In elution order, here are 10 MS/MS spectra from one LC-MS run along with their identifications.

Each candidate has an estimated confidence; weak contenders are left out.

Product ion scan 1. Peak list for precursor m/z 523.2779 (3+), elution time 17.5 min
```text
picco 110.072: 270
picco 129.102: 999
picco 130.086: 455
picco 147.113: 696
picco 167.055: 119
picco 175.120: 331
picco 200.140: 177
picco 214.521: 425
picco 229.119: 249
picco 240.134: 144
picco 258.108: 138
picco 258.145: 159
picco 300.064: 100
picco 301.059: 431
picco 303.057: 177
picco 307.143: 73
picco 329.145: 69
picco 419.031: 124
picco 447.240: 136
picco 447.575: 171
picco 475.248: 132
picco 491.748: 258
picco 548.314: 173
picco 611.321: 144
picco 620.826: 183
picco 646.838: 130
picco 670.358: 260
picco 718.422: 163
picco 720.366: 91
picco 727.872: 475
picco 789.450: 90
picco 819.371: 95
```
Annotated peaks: y_1 = 147.11; y_5 = 475.25; y_11(2+) = 620.83; y_12(2+) = 670.36; y_13(2+) = 727.87; b_2 = 229.12; b_11(2+) = 611.32; b_12(2+) = 646.84; y_1-H2O = 129.10; y_1-NH3 = 130.09; y_2-H2O = 258.15; b_4-H2O = 447.24; int(GAAE) = 329.15; imm H = 110.07
Putative peptide: IDVHRKENTGAAEK
Confidence in the match: 0.99

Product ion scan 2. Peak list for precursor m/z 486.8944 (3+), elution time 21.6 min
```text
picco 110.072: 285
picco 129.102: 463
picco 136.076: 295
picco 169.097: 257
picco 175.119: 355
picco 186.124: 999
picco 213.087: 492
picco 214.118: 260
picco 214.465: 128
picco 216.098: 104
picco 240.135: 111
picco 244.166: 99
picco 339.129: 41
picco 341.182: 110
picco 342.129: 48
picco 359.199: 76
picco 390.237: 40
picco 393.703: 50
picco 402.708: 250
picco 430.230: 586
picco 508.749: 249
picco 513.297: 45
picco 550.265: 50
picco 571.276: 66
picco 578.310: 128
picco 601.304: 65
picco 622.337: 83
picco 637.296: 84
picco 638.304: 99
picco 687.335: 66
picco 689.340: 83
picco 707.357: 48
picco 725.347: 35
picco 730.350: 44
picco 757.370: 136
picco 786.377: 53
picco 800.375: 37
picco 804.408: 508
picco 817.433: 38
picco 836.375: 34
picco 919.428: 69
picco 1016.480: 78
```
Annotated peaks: y_5 = 578.31; y_6 = 707.36; y_7 = 804.41; y_7(2+) = 402.71; y_8 = 919.43; y_9 = 1016.48; y_9(2+) = 508.75; b_2 = 214.12; y_1-H2O = 129.10; y_6-H2O = 689.34; y_7-H2O(2+) = 393.70; a_2 = 186.12; int(DPE) = 342.13
Putative peptide: NVGGDPDPEDTKSK
Confidence in the match: 0.90

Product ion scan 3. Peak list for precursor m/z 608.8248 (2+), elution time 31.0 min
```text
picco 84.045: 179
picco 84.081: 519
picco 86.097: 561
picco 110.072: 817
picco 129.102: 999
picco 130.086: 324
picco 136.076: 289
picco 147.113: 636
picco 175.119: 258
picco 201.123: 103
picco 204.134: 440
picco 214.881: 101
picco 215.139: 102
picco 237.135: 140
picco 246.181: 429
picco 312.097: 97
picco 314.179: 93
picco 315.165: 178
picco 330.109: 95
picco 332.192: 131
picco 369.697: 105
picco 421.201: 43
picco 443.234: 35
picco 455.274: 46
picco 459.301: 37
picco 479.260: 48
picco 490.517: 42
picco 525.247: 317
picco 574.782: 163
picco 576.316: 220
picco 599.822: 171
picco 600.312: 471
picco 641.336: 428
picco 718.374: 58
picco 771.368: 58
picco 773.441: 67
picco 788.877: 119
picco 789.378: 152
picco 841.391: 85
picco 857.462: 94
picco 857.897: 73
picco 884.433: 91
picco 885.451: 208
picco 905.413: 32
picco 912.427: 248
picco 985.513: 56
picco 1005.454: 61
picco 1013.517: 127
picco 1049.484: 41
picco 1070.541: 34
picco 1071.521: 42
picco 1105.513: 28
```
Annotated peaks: y_1 = 147.11; y_2 = 204.13; y_3 = 332.19; y_4 = 479.26; y_5 = 576.32; b_4 = 455.27; b_6 = 641.34; b_7(2+) = 369.70; b_8 = 885.45; b_8(2+) = 443.23; b_9 = 1013.52; b_10 = 1070.54; y_1-H2O = 129.10; y_1-NH3 = 130.09; y_3-NH3 = 315.17; y_8-H2O = 857.46; precursor-H2O(2+) = 599.82; precursor-NH3(2+) = 600.31; imm E-H2O = 84.05; imm K-NH3 = 84.08; imm L/I = 86.10
Putative peptide: QRGIGEPFQGK
Confidence in the match: 0.99

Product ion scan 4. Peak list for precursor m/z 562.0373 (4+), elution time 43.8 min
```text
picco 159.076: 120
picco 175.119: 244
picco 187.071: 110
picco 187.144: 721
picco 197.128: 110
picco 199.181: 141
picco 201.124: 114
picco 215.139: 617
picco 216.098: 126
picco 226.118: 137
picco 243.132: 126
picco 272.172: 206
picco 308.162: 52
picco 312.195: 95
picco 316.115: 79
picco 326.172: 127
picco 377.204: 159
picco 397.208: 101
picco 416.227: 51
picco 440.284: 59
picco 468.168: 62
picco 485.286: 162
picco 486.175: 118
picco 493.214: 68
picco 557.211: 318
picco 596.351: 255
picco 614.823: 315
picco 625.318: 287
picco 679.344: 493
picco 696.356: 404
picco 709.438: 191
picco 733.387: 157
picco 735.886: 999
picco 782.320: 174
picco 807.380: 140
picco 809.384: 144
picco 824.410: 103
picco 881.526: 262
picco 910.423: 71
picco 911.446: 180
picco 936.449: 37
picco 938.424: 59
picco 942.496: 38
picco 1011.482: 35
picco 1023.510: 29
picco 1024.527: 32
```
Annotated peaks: y_3 = 377.20; y_5 = 625.32; y_6 = 696.36; y_7 = 824.41; y_8 = 911.45; y_9 = 1024.53; b_4 = 486.18; b_5 = 557.21; b_7 = 782.32; b_8 = 910.42; y_7-NH3 = 807.38; b_4-H2O = 468.17; b_5-CH4SO = 493.21; int(KPTL) = 440.28
Putative peptide: HM(ox)NSAPQKPTLLSQATFTEK
Confidence in the match: 0.99

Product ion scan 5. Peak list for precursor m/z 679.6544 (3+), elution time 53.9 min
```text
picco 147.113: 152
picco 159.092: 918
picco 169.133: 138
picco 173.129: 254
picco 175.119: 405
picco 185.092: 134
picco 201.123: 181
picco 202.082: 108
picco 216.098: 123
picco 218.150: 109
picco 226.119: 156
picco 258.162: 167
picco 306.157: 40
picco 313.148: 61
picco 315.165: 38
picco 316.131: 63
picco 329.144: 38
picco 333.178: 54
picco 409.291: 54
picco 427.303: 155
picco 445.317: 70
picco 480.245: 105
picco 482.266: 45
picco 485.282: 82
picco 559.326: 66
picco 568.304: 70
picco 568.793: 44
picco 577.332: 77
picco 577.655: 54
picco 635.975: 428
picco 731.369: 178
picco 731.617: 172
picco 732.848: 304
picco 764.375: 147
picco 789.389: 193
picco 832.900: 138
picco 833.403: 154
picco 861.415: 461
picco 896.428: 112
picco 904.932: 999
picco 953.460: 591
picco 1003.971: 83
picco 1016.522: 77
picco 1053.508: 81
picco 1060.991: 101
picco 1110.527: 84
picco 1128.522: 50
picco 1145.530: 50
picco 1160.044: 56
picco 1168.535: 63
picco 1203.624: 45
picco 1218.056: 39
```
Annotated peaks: y_1 = 175.12; y_12(2+) = 732.85; y_13(2+) = 789.39; y_14(2+) = 832.90; y_15(2+) = 861.42; y_16(2+) = 904.93; y_17(2+) = 953.46; y_17(3+) = 635.98; b_3 = 316.13; y_7-H2O(2+) = 480.25; int(SL-CO) = 173.13; int(PS) = 185.09; int(SL) = 201.12; int(PSGS) = 329.14; imm W = 159.09; y_14(2+) 13C = 833.40
Putative peptide: MPSGSLSESSPRPSFWER
Confidence in the match: 0.90

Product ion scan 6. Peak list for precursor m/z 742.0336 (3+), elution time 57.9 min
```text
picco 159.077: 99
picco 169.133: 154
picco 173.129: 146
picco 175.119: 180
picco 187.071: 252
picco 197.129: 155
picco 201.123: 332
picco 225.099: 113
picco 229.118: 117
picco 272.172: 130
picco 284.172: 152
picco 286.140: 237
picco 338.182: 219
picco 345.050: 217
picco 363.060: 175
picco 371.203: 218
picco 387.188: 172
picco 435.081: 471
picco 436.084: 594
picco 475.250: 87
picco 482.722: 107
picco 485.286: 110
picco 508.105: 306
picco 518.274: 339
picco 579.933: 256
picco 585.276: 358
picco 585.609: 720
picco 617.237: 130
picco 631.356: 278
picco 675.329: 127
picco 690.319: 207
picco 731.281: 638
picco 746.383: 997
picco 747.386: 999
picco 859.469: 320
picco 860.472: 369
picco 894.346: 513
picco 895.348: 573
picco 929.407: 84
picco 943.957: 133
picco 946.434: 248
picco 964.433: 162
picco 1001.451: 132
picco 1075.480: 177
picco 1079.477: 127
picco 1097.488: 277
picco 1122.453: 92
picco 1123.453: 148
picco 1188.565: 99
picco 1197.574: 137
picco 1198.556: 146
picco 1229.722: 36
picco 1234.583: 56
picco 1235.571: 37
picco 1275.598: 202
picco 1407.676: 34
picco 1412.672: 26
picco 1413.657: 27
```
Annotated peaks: y_1 = 175.12; y_2 = 272.17; y_6 = 690.32; y_8 = 946.43; y_9 = 1075.48; y_10 = 1188.57; y_11 = 1275.60; y_16(2+) = 943.96; y_17(3+) = 675.33; b_2 = 201.12; b_3 = 338.18; b_8(2+) = 475.25; y_4-NH3(2+) = 229.12; y_5-H2O = 585.28; y_8-NH3 = 929.41; a_2 = 173.13
Putative peptide: VTHLFDVHSLEQQSEMAPR
Confidence in the match: 0.99

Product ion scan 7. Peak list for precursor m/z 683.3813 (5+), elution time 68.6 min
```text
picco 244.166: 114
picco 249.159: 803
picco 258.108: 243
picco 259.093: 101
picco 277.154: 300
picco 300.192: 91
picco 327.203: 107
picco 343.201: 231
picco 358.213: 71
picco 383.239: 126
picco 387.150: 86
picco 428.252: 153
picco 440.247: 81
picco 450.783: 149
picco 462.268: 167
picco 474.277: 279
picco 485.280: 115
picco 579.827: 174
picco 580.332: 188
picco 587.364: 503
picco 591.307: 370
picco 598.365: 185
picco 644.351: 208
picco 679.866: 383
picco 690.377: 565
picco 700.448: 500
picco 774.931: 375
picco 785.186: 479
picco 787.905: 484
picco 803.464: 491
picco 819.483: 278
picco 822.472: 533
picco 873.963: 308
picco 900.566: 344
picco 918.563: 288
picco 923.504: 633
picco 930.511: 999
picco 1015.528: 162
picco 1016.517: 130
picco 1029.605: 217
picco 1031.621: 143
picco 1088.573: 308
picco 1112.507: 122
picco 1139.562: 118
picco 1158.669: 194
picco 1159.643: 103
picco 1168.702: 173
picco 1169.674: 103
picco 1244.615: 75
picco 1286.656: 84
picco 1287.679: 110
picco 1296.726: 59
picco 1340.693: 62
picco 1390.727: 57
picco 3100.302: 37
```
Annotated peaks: y_4 = 474.28; y_5 = 587.36; y_6 = 700.45; y_8 = 900.57; y_8(2+) = 450.78; y_9 = 1029.61; y_10 = 1158.67; y_10(2+) = 579.83; y_11 = 1287.68; y_11(2+) = 644.35; y_12(2+) = 679.87; y_14(2+) = 787.91; b_2 = 277.15; b_9 = 1088.57; b_11 = 1286.66; y_12-H2O = 1340.69; a_2 = 249.16; int(VLS) = 300.19; int(PTK) = 327.20; int(TPTK) = 428.25; y_10(2+) 13C = 580.33
Putative peptide: IYSLREPQTPTKVIVLSEAEEESLILNKGR
Confidence in the match: 0.90

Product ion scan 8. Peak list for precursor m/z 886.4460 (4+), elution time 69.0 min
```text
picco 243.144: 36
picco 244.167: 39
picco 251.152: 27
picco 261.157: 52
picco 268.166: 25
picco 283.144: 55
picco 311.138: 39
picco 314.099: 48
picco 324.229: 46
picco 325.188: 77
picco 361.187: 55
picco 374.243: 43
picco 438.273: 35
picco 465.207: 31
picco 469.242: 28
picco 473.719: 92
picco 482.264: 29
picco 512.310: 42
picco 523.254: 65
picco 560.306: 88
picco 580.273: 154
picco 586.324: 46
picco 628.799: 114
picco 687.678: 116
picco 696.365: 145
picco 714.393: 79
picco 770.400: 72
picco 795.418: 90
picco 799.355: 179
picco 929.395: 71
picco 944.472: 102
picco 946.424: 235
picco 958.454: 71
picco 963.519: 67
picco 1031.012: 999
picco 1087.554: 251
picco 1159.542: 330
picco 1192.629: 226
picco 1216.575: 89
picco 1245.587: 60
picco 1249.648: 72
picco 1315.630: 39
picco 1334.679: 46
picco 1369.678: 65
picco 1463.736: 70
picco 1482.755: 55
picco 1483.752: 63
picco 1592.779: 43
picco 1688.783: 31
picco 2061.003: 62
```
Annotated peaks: y_2 = 261.16; y_3 = 374.24; y_5 = 560.31; y_8 = 963.52; y_8(2+) = 482.26; y_11 = 1334.68; y_12 = 1463.74; y_13 = 1592.78; y_17 = 2061.00; y_17(2+) = 1031.01; y_17(3+) = 687.68; y_18(2+) = 1087.55; y_20(2+) = 1192.63; y_20(3+) = 795.42; y_21(2+) = 1249.65; b_8 = 799.36; b_9 = 946.42; b_9(2+) = 473.72; b_10(2+) = 523.25; b_11 = 1159.54; b_11(2+) = 580.27; b_12(2+) = 628.80; b_13 = 1369.68; b_14 = 1482.76; y_2-H2O = 243.14; b_3-H2O = 314.10; b_9-NH3 = 929.40; b_9-NH3(2+) = 465.21; b_26-NH3(2+) = 1483.75; int(PLI) = 324.23; int(NPL) = 325.19; int(FVN) = 361.19; int(NPLI) = 438.27; int(PENK) = 469.24
Putative peptide: DSENKGPAFVNPLIPENKEEEELFKQGELNK
Confidence in the match: 0.90

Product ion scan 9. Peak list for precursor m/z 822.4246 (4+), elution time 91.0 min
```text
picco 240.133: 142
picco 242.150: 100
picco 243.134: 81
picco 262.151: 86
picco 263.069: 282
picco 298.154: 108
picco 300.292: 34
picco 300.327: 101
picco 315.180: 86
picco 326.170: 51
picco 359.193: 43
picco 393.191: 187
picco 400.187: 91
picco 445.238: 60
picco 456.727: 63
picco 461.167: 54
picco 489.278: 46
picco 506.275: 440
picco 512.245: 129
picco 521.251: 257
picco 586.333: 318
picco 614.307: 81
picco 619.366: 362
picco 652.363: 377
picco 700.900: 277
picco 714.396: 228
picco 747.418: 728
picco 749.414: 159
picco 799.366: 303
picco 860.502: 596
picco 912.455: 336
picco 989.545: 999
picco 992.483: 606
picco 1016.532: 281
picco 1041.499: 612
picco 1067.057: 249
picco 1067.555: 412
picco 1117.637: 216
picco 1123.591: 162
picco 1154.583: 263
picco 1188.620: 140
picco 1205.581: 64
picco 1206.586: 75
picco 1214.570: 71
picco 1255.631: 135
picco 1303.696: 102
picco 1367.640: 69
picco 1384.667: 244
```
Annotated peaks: y_2 = 262.15; y_3 = 393.19; y_4 = 506.28; y_5 = 619.37; y_6 = 747.42; y_7 = 860.50; y_8 = 989.55; y_9 = 1117.64; y_10(2+) = 652.36; y_16(2+) = 1016.53; y_17(2+) = 1067.06; y_18(2+) = 1123.59; b_7 = 799.37; b_7(2+) = 400.19; b_8 = 912.46; b_8(2+) = 456.73; b_9 = 1041.50; b_9(2+) = 521.25; b_10 = 1154.58; b_11 = 1255.63; b_12 = 1384.67; b_17(2+) = 992.48; b_5-H2O(2+) = 298.15; b_9-H2O(2+) = 512.25; b_12-NH3 = 1367.64; b_20-NH3(2+) = 1205.58; int(IQ) = 242.15; int(LE) = 243.13; int(WK) = 315.18; int(TEK) = 359.19; y_17(2+) 13C = 1067.56
Putative peptide: QAQREDALELTEKLDQDWKEIQILMSR
Confidence in the match: 0.99

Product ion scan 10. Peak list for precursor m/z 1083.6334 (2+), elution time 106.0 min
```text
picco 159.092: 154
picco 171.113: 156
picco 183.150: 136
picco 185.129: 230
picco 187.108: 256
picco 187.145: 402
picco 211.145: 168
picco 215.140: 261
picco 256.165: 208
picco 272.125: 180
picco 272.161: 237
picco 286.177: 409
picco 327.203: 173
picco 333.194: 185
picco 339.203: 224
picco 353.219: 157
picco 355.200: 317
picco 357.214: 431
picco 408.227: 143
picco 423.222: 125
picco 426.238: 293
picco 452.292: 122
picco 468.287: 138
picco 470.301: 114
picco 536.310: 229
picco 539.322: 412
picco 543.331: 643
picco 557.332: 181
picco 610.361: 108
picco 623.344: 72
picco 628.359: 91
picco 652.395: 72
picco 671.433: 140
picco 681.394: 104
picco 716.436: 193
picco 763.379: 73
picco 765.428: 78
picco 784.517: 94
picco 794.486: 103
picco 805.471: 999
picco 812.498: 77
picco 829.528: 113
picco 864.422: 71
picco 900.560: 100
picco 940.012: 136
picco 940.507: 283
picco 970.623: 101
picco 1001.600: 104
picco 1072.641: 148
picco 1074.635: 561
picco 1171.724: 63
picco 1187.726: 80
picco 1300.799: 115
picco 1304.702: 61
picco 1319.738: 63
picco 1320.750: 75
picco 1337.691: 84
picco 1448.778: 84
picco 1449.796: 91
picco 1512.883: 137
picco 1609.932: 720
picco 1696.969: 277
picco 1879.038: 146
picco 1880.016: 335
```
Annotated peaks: y_6 = 765.43; y_9 = 1074.64; y_10 = 1187.73; y_11 = 1300.80; y_13 = 1512.88; y_14 = 1609.93; y_14(2+) = 805.47; y_15 = 1696.97; b_2 = 187.11; b_3 = 286.18; b_4 = 357.21; b_5 = 470.30; b_6 = 557.33; b_4-H2O = 339.20; b_5-H2O = 452.29; b_6-H2O = 539.32; int(ALS) = 272.16; int(PPDL) = 423.22; int(PPDLL) = 536.31
Putative peptide: SVVALSPPDLLPVLYLSLNR
Confidence in the match: 0.99

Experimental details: The sample under study is from Mus musculus. Experimental condition: material: nuclear extract; extract: GFP-trap immunoprecipitate. Digested with trypsin. The peptide ions were fragmented by HCD; the mass spectrometer was Q Exactive HF-X.